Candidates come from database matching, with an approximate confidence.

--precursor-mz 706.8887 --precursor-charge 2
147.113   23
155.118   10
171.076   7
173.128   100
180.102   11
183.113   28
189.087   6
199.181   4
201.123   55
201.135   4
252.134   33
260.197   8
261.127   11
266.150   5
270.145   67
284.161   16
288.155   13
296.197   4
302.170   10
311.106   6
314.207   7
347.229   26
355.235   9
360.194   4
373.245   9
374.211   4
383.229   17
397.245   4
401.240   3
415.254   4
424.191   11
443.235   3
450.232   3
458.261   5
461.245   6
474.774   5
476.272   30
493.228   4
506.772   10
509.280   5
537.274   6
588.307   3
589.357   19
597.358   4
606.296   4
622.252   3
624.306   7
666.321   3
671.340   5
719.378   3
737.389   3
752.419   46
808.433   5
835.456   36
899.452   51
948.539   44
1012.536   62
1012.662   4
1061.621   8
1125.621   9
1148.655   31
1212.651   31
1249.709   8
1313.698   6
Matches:
1) VTSILM(ox)YIESIK, probability 99%
PTMs: oxidation on M6
Theoretical neutral mass: 1411.7633 Da
Mass error: -0.3 ppm
Matched intensity: 87%
Bond coverage: 11 of 11
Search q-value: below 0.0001
Species: Entamoeba histolytica
Precursor neutral mass: 1411.763 Da
Fragment annotation: 147.113 (y1+) | 171.076 (TS-H2O internal) | 173.128 (a2+) | 183.113 (b2-H2O+) | 189.087 (TS internal) | 201.123 (b2+) | 260.197 (y2+) | 261.127 (LM(ox) internal) | 270.145 (b3-H2O+) | 284.161 (TSI-H2O internal) | 288.155 (b3+) | 296.197 (SIL-H2O internal) | 302.170 (TSI internal) | 311.106 (M(ox)Y internal) | 314.207 (SIL internal) | 347.229 (y3+) | 373.245 (a4+) | 374.211 (ILM(ox) internal) | 383.229 (b4-H2O+) | 401.240 (b4+) | 415.254 (TSIL internal) | 424.191 (LM(ox)Y internal) | 450.232 (y7++) | 458.261 (y4-H2O+) | 461.245 (SILM(ox) internal) | 474.774 (y8-CH4SO++) | 476.272 (y4+) | 493.228 (YIES internal) | 506.772 (y8++) | 537.274 (ILM(ox)Y internal) | 589.357 (y5+) | 597.358 (b6-CH4SO+) | 752.419 (y6+) | 835.456 (y7-CH4SO+) | 899.452 (y7+) | 948.539 (y8-CH4SO+) | 1012.536 (y8+) | 1061.621 (y9-CH4SO+) | 1125.621 (y9+) | 1148.655 (y10-CH4SO+) | 1212.651 (y10+) | 1249.709 (y11-CH4SO+) | 1313.698 (y11+)

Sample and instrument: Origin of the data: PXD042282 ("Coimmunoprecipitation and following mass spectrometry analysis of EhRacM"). Material from Entamoeba histolytica HM-1:IMSS was analysed. The sample: strain: HM-1:IMSS; material: trophozoites; genotype: empty vector (pEhEx-HA mock); treatment: DSP crosslinking; medium: BIS medium; extract: anti-HA co-immunoprecipitation eluate. Proteolysis was carried out with trypsin. Instrument for these spectra: Orbitrap Fusion Lumos.